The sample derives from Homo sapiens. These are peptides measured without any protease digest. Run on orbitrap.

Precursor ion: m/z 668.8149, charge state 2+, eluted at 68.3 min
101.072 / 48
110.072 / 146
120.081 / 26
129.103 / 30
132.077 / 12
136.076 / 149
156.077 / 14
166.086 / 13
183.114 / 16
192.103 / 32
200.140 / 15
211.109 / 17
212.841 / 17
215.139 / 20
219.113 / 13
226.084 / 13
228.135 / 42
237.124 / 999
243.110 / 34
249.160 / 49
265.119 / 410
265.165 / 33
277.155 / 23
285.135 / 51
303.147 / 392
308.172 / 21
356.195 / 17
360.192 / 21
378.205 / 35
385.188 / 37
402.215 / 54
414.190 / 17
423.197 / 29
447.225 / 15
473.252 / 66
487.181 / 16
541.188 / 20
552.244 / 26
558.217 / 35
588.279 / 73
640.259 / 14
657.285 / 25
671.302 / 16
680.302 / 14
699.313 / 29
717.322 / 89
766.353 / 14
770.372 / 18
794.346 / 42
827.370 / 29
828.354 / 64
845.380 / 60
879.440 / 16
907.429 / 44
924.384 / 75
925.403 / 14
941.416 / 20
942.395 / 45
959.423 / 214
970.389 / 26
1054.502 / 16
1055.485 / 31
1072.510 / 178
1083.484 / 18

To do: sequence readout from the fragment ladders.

The neutral mass of the precursor (m/z 668.8149, 2+) is 1335.615 Da.

y ladder, read from the C-terminal end, beginning with water plus a proton (19.018):
y1 166.086: +147.068 = F
y2 303.147: +137.061 = H
y3 402.215: +99.068 = V
y4 473.252: +71.037 = A
y5 588.279: +115.027 = D
y6 717.322: +129.043 = E
y7 845.380: +128.058 = Q
y8 959.423: +114.043 = N
y9 1072.510: +113.087 = L/I
What remains between the final y ion and the whole peptide (MH+)? 264.11 = a gap that could be T + Y

For the b series, read from the N-terminus and start from a proton (1.007):
b2 265.119: +264.112 = a gap that could be T + Y
b3 378.205: +113.086 = L/I

Together the steps give {264.112}LNQEDAVHF, with each open stretch written as its mass. L stands for leucine or isoleucine, which have the same mass.

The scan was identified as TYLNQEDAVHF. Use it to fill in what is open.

TY accounts for the 264.112 gap (calc. 264.111).
The whole peptide comes to 1335.610 Da, against 1335.615 measured.

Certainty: 0.99
Marked peaks: 166.086 y1; 303.147 y2; 402.215 y3; 473.252 y4; 588.279 y5; 717.322 y6; 845.380 y7; 423.197 y7++; 959.423 y8; 1072.510 y9; 265.119 b2; 378.205 b3; 285.135 y2-H2O; 699.313 y6-H2O; 827.370 y7-H2O; 828.354 y7-NH3; 414.190 y7-H2O++; 941.416 y8-H2O; 942.395 y8-NH3; 1054.502 y9-H2O; 1055.485 y9-NH3; 360.192 b3-H2O; 237.124 a2; 200.140 int(LN-CO); 228.135 int(LN); 243.110 int(NQ); 249.160 int(YL-CO); 277.155 int(YL); 308.172 int(AVH); 356.195 int(LNQ); 487.181 int(NQED); 101.072 Q immonium; 110.072 H immonium; 120.081 F immonium; 136.076 Y immonium